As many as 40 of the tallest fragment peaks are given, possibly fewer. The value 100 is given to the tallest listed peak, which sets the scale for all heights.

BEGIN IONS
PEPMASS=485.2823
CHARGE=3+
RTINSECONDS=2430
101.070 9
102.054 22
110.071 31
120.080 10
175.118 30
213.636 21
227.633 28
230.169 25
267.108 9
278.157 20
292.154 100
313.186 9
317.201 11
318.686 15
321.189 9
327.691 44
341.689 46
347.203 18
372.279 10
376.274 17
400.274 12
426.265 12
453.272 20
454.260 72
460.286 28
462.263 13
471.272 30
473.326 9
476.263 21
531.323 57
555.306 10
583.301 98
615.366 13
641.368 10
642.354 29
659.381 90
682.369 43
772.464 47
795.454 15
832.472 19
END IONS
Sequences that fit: {"(+229.16)-SHEVIQALTAR": 0.99}
Theoretical neutral mass: 1452.8252 Da | Precursor error: -0.1 ppm | Matched intensity: 77% | Cleavages seen: 9 of 10 | Order not shown by the fragments: T9-A10
Explained peaks:
292.154 b3++
583.301 b3
659.381 y6
454.260 b2
531.323 y5
772.464 y7
341.689 b4++
682.369 b4
110.071 imm H
175.118 y1
642.354 y6-NH3
460.286 y4
227.633 b2++
230.169 whole tag
102.054 imm E
347.203 y3
795.454 b5
462.263 b6++
426.265 a2
317.201 b1
555.306 a3
641.368 y6-H2O
267.108 int HE
313.186 int IQA
321.189 y6-H2O++
101.070 imm Q

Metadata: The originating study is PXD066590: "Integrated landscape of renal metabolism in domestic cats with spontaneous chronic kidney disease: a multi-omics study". Sampled organism(s): Felis catus. Sample details: material: kidney cortex. The enzyme used for digestion was trypsin. For these measurements the instrument was Orbitrap Fusion Lumos.